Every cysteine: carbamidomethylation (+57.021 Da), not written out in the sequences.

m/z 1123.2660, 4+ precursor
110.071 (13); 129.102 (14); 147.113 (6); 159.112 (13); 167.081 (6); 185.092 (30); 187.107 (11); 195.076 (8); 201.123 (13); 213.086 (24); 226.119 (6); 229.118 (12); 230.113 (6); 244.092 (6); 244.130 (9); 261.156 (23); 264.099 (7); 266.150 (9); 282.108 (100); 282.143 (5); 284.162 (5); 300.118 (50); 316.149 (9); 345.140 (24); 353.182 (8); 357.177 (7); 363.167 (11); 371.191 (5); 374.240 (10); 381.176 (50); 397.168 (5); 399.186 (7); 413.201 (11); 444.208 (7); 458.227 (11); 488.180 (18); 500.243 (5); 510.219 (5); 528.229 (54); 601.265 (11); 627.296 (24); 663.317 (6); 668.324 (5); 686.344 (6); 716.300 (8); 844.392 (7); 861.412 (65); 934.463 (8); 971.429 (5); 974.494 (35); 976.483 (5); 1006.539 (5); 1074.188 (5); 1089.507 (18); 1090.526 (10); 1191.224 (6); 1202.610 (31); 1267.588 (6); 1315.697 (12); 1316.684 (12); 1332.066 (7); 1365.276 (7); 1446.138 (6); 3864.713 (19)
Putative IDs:
1) DPSVEVTQDLIDESEEERFEEM(+15.99)PETSHLIDLPTCELNK (probable, 90%)
Elemental formula: C189H297N47O75S2
Intensity explained: 81%
Assignments: 110.07: immonium H, 129.10: y1-H2O, 147.11: y1, 159.11: int. SV-CO, 185.09: a2, 187.11: int. SV, 195.08: b2-H2O, 201.12: int. VT, 213.09: b2, 229.12: int. VE, 230.11: int. TQ, 244.09: int. QD, 244.13: y2-NH3, 261.16: y2, 266.15: int. PSV-H2O, 282.11: b3-H2O, 284.16: int. PSV, 300.12: b3, 316.15: int. SVE, 345.14: int. TQD, 357.18: int. QDL, 371.19: a4, 374.24: y3, 381.18: b4-H2O, 399.19: b4, 413.20: int. PSVE, 444.21: int. VTQD, 458.23: int. EVTQ, 488.18: int. PTCE, 510.22: b5-H2O, 528.23: b5, 601.27: int. PTCEL, 627.30: b6, 663.32: y5, 844.39: y7-NH3, 861.41: y7, 971.43: b9, 974.49: y8, 1202.61: y10, 1315.70: y11

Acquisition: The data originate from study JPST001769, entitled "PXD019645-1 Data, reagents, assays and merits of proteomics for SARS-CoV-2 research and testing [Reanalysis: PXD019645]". Proteins were digested with trypsin. Mass spectrometer used: Orbitrap Fusion Lumos.